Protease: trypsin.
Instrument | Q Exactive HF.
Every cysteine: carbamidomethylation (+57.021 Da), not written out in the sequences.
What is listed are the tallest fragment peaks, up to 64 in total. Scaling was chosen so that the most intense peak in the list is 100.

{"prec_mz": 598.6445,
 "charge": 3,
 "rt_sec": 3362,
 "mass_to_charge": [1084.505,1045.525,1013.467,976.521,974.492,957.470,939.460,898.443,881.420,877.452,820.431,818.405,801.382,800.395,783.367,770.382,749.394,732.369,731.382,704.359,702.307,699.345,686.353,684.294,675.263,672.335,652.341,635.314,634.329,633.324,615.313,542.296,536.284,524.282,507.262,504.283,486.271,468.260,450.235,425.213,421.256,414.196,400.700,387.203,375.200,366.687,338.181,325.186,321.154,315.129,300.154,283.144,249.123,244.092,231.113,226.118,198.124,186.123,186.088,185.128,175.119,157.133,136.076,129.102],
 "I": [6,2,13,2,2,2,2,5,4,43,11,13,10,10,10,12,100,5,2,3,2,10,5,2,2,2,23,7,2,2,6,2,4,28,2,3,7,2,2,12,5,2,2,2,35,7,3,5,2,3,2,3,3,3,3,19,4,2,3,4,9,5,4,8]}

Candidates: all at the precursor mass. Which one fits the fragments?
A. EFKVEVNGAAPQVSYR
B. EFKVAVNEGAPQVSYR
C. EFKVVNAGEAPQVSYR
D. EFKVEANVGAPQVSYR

Answer: D (EFKVEANVGAPQVSYR). Matched ions (b and y): 12 for A, 12 for B, 11 for C and 16 for D.

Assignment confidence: 0.99
Annotation: [(136.08, "immonium Y"), (175.12, "y1"), (186.09, "int. AN"), (198.12, "int. PQ-CO"), (226.12, "int. PQ"), (249.12, "a2"), (315.13, "int. EAN"), (321.15, "y2-NH3"), (325.19, "int. PQV"), (338.18, "y2"), (366.69, "y6-NH3++"), (375.20, "y6++"), (387.20, "b3-H2O"), (400.70, "b7-H2O++"), (414.20, "int. VEAN"), (425.21, "y3"), (450.24, "b8-H2O++"), (486.27, "b4-H2O"), (504.28, "b4"), (524.28, "y4"), (615.31, "b5-H2O"), (633.32, "b5"), (634.33, "y5-H2O"), (635.31, "y5-NH3"), (652.34, "y5"), (686.35, "b6-H2O"), (704.36, "b6"), (731.38, "y6-H2O"), (732.37, "y6-NH3"), (749.39, "y6"), (800.40, "b7-H2O"), (801.38, "b7-NH3"), (818.41, "b7"), (820.43, "y7"), (877.45, "y8"), (957.47, "b9-NH3"), (974.49, "b9"), (976.52, "y9"), (1045.53, "b10")]
Likely co-fragmented peptide: LADQAYDFVR, 2+, precursor 599.30. Ions: b2 185.13, b3 300.15, y3 421.26, y4 536.28, y5 699.35, y6 770.38, y7 898.44, y8 1013.47, y9 1084.51